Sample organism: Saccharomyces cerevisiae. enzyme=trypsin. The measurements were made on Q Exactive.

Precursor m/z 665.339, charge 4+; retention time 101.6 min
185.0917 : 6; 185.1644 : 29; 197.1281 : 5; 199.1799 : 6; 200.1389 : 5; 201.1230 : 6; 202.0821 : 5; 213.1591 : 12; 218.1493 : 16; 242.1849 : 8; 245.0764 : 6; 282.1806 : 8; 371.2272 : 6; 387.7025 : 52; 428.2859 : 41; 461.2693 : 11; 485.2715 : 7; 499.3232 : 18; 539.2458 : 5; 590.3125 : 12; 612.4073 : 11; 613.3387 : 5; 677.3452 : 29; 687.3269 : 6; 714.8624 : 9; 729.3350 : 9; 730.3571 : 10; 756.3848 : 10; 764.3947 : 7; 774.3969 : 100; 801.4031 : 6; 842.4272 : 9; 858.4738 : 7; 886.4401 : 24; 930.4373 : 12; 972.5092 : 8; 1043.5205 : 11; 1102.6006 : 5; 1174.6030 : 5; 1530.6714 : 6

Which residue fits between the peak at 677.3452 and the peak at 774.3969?
The gap amounts to 97.0517; the matching residue is proline (P) at residue mass 97.0528.

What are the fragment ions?
774.3969 -> y8, 387.7025 -> y8²⁺, 677.3452 -> y7, 218.1493 -> y2, 590.3125 -> y6, 930.4373 -> b8, 461.2693 -> y5, 1043.5205 -> b9, 756.3848 -> y8-H2O, 730.3571 -> b6, 714.8624 -> b12²⁺, 242.1849 -> b2, 764.3947 -> b13²⁺, 485.2715 -> int. KEQV, 801.4031 -> b7, 371.2272 -> b3, 201.1230 -> y2-NH3, 245.0764 -> int. ED, 185.0917 -> int. PS, 200.1389 -> y2-H2O

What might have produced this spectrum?
1. LKEETEAELKEQVEDIPSEGSVAK	99%

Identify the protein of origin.
25S rRNA (adenine(645)-N(1))-methyltransferase (RRP8, P38961), residues 45 to 68.

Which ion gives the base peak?
You are looking at y8 at m/z 774.3969, which corresponds to the last 8 residues (PSEGSVAK), charge 1+.

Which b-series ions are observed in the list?
b2, b3, b6, b7, b8, b9, b12 and b13.